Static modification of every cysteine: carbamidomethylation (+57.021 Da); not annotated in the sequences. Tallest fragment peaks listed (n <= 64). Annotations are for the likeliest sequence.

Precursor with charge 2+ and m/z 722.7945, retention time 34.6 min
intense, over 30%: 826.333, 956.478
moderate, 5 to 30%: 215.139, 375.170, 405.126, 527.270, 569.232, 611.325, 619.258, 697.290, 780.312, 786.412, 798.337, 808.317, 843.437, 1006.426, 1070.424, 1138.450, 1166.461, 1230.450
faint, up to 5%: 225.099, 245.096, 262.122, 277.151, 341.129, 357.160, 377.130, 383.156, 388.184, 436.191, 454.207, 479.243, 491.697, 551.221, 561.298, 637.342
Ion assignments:
y2+ 215.139
b2+ 225.099
int. P[+15.9949]M 245.096
y3-H2O+ 357.160
y3+ 375.170
int. P[+15.9949]MC 405.126
b4-H2O+ 436.191
b4+ 454.207
b5-H2O+ 551.221
b5+ 569.232
y5+ 619.258
b6+ 697.290
a7+ 798.337
b7-H2O+ 808.317
b7+ 826.333
b9+ 1070.424
b10+ 1230.450
Proposed peptide: HSQTDQEP[+15.9949]MCPV (prob. 60%); else HSQTDQEPM[+15.9949]CPV (prob. 40%)
Measured neutral mass: 1443.574 Da

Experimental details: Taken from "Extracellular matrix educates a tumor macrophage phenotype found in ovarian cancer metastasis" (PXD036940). Source species: Homo sapiens. Recorded for this sample: clinical group: ovarian cancer metastasis; extract: ECM enrichment, urea solubilization, trypsin digest. Digestion was done with trypsin. Mass spectrometer used: Q Exactive.